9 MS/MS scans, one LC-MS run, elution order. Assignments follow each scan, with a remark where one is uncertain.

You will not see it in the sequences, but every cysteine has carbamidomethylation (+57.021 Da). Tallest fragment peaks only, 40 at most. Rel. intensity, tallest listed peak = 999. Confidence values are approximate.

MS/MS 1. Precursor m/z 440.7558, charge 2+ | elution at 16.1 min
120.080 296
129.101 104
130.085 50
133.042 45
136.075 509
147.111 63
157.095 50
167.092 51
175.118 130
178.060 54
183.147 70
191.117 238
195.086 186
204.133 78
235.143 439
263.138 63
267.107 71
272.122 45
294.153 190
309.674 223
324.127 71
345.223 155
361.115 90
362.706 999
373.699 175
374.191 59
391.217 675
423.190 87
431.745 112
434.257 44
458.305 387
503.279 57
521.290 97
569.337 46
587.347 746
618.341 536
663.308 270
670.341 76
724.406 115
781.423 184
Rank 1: VGHELGLR
Chance of being right: 0.90
Explained peaks: a2 129.101, b2 157.095, internal GH-CO 167.092, y1 175.118, internal GH 195.086, internal HE 267.107, b3 294.153, internal GHE 324.127, y3 345.223, y6 2+ 362.706, y7 2+ 391.217, b4 423.190, prec-H2O 2+ 431.745, y4 458.305, y5-H2O 569.337, y5 587.347, y6 724.406, y7 781.423

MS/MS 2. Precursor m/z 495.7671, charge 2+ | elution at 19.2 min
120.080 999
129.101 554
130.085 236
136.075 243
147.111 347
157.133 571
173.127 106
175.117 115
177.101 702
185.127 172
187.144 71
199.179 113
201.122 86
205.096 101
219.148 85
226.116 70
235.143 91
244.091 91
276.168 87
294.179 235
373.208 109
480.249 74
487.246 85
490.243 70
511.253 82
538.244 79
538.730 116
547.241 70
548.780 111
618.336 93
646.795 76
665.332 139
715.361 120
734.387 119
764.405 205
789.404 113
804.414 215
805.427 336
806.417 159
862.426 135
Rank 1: KFDINPEK
Chance of being right: 0.80
Runners-up: something else, probability 0.20
Explained peaks: imm(F) 120.080, y1-H2O 129.101, y1-NH3 130.085, y1 147.111, b2 276.168, y3 373.208, y4 487.246, b5 618.336, y6 715.361, y7 862.426

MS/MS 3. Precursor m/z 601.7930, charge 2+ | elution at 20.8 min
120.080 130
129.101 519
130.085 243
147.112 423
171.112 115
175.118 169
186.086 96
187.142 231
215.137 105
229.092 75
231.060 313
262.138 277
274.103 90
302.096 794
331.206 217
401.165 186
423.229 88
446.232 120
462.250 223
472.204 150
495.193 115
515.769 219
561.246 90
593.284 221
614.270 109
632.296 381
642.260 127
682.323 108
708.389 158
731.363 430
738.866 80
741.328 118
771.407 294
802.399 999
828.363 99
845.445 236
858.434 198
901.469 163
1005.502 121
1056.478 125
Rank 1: GDGQHFVSLDK
Chance of being right: 0.98
Explained peaks: imm(F) 120.080, y1-H2O 129.101, y1-NH3 130.085, y1 147.112, y2 262.138, y7 2+ 423.229, y4 462.250, b5 495.193, y9 2+ 515.769, prec-NH3 2+ 593.284, a6 614.270, b6 642.260, y6 708.389, b7 741.328, b8 828.363, y7 845.445, b10 1056.478

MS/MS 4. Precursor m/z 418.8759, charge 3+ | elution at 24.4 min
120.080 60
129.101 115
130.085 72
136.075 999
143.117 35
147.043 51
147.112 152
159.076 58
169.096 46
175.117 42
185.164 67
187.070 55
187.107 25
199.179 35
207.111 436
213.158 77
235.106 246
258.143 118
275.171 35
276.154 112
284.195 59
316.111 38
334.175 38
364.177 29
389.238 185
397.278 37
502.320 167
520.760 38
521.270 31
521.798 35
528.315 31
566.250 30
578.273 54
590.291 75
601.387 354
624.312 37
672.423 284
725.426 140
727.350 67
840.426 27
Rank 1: VDAELHWEQK
Chance of being right: 0.98
Explained peaks: y1-H2O 129.101, y1-NH3 130.085, y1 147.112, a2 187.107, a3 258.143, y2 275.171, y5 2+ 364.177, y8 2+ 520.760, y9 2+ 578.273, y4 590.291, y5 727.350, y6 840.426

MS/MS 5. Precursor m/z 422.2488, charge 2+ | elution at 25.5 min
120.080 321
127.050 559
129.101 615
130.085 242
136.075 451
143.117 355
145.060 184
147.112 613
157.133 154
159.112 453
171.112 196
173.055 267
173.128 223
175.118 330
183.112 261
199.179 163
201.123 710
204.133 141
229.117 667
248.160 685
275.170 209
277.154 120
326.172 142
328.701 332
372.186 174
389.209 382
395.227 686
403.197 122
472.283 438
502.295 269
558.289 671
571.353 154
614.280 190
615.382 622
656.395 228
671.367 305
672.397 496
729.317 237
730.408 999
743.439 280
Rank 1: IDLINAGK
Chance of being right: 0.99
Explained peaks: y1-H2O 129.101, y1-NH3 130.085, y1 147.112, a2 201.123, y2 204.133, b2 229.117, y3 275.170, y4-NH3 372.186, y4 389.209, y5 502.295, y6 615.382, y7 730.408

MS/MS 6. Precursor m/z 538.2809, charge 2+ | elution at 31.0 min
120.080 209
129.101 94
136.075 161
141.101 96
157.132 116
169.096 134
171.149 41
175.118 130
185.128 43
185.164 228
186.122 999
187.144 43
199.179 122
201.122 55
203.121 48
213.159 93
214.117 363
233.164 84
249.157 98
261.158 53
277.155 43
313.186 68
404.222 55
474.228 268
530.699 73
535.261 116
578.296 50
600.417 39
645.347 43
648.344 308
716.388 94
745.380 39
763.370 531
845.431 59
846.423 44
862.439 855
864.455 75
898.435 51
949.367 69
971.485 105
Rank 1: NVVDLMQTR
Chance of being right: 0.95
Explained peaks: y1 175.118, a2 186.122, b2 214.117, b3 313.186, y3 404.222, y4 535.261, y5 648.344, y6 763.370, y7 862.439

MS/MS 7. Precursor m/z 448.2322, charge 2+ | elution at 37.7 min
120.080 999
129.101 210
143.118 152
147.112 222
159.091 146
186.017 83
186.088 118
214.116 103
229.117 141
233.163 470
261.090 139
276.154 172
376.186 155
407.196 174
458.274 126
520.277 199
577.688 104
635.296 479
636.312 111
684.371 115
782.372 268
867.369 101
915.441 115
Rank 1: LFDLMEK
Chance of being right: 0.95
Explained peaks: imm(F) 120.080, y1-H2O 129.101, y1 147.112, internal DL 229.117, a2 233.163, internal ME 261.090, y2 276.154, b3 376.186, y3 407.196, y4 520.277, y6 782.372

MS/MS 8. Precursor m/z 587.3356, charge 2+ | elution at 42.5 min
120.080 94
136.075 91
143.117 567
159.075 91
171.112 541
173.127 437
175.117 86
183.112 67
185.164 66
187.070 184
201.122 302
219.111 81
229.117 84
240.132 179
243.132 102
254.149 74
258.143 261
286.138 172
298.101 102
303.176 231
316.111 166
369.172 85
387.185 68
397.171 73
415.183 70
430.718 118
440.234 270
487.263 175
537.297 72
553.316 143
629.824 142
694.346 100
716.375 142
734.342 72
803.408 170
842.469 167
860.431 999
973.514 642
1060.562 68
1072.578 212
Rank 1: no peptide assigned

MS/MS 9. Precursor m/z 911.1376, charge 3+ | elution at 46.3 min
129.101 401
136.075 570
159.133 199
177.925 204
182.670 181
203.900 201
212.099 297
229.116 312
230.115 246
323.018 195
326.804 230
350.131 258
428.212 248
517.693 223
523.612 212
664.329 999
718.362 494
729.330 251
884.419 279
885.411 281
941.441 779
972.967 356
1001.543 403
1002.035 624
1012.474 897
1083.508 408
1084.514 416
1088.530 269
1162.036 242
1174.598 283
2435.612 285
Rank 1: unidentified

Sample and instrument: Proteolysis: trypsin. The mass spectrometer used was Orbitrap Exploris 480, with HCD as the fragmentation method.